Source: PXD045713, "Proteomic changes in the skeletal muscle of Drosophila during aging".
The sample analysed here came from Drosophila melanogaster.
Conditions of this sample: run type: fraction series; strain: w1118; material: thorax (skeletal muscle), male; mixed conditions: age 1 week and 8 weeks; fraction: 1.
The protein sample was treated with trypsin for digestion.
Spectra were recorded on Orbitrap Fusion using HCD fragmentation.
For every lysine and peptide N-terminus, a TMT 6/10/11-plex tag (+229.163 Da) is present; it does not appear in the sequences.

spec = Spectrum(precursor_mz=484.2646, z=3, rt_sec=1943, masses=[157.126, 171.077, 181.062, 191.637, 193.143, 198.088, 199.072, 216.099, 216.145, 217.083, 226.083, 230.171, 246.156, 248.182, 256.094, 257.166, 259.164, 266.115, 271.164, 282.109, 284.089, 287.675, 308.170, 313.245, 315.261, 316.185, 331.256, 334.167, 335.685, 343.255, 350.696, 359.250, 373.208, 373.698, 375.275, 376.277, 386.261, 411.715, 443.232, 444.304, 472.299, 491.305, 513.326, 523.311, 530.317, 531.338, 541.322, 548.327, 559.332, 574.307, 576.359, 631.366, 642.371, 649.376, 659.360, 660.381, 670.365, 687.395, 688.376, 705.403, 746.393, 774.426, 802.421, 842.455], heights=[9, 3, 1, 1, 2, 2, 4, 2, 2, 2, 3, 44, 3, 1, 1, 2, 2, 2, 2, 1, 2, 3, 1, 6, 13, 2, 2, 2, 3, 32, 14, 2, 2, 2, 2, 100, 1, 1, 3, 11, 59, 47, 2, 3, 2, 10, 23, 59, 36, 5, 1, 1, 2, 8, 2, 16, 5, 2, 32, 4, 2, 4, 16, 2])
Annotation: 376.28: y1 +K; 491.31: y2 +D; 246.16: y2^2; 548.33: y3 +G; 649.38: y4 +T; 343.26: b1 +L; 472.30: b2 +E; 559.33: b3 +S; 688.38: b4 +E; 802.42: b5 +N; 359.25: y1-NH3; 530.32: y3-H2O; 631.37: y4-H2O; 316.19: y4-H2O^2; 746.39: y5-NH3; 373.21: y5-H2O^2; 373.70: y5-NH3^2; 541.32: b3-H2O; 670.37: b4-H2O; 315.26: a1; 444.30: a2; 531.34: a3; 660.38: a4; 774.43: a5; 198.09: NT-H2O internal; 199.07: ES-H2O internal; 216.10: NT internal; 217.08: ES internal; 230.17: whole tag
Interpretation: LESENTGDK (confident)
Elemental formula: C55[13C]8H105N13[15N]2O23
Theoretical neutral mass: 1449.7717 Da
Precursor mass error: +0.2 ppm
Share of listed intensity explained: 85%
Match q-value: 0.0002
Source protein: Cuticular protein 65Au, isoform A (Cpr65Au, Q9I7Q5)
Order not fixed by the main ion series: none